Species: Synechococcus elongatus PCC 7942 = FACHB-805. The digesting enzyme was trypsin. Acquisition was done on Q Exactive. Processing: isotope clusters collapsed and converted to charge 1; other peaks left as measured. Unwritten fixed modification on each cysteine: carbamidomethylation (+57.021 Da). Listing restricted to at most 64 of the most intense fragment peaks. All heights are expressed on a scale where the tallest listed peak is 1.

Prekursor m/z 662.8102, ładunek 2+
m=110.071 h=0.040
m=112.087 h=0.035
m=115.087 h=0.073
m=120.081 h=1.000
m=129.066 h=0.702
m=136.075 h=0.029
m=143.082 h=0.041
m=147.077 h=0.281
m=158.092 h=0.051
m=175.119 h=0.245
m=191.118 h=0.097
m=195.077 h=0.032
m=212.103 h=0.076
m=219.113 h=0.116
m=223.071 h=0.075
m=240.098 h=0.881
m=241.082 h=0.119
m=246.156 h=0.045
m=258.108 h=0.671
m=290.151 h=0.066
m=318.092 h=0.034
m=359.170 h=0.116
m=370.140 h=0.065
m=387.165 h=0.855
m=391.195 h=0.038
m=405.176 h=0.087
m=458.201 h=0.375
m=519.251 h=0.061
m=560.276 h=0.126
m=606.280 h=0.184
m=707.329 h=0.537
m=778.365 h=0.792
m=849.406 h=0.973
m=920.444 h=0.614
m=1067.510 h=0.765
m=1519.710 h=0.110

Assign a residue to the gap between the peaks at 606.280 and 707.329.
gap=101.049; residue=threonine (T); residue mass=101.048

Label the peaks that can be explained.
y1 +R	175.119
y3 +SE	391.195
y4 +Q	519.251
y5 +S	606.280
y6 +T	707.329
y7 +A	778.365
y8 +A	849.406
y9 +A	920.444
y10 +F	1067.510
b2 +EQ	258.108
b3 +F	405.176
y1-NH3	158.092
b2-H2O	240.098
b2-NH3	241.082
b3-H2O	387.165
b4-H2O	458.201
int. AA-CO	115.087
int. AA	143.082
int. FA-CO	191.118
int. FA	219.113
int. FAA	290.151
Imm-R-NH3	112.087
Imm-F	120.081

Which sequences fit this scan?
* EQFAAATSQSER (confidence 0.99)

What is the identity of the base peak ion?
That's Imm-F at m/z 120.081, in other words the immonium ion of phenylalanine.

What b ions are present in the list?
b2 and b3.

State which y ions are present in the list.
y1, y3, y4, y5, y6, y7, y8, y9 and y10.